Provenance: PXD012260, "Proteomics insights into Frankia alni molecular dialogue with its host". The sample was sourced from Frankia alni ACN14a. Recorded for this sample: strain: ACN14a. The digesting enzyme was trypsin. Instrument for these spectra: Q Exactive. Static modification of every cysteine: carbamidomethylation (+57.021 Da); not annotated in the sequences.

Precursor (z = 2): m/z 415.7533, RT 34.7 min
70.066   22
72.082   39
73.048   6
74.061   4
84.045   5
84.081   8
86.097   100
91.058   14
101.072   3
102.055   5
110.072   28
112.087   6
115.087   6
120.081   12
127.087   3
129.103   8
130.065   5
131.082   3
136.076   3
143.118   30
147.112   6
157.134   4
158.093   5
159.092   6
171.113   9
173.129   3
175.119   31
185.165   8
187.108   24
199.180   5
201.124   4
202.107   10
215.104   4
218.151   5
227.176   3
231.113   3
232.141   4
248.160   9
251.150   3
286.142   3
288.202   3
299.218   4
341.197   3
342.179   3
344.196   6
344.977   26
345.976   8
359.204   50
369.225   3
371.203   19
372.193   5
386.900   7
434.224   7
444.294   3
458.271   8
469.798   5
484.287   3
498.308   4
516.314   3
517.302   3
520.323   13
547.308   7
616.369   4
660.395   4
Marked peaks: immonium T at 74.061, immonium K-17 at 84.081, immonium L/I at 86.097, y(1)-18 at 129.103, a(2) at 143.118, y(1) at 147.112, b(2) at 171.113, y(2) at 248.160, y(4) at 434.224, y(5) at 547.308, y(6) at 660.395
Top hit: GILLADTK
Probability: 0.99
Close rivals: n/a
Share of listed intensity explained: 29% | Cleavages seen: 5 of 7 | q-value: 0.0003 | Species: Frankia alni | Observed mass: 829.492 Da | Order taken from the database: G1-I2, A5-D6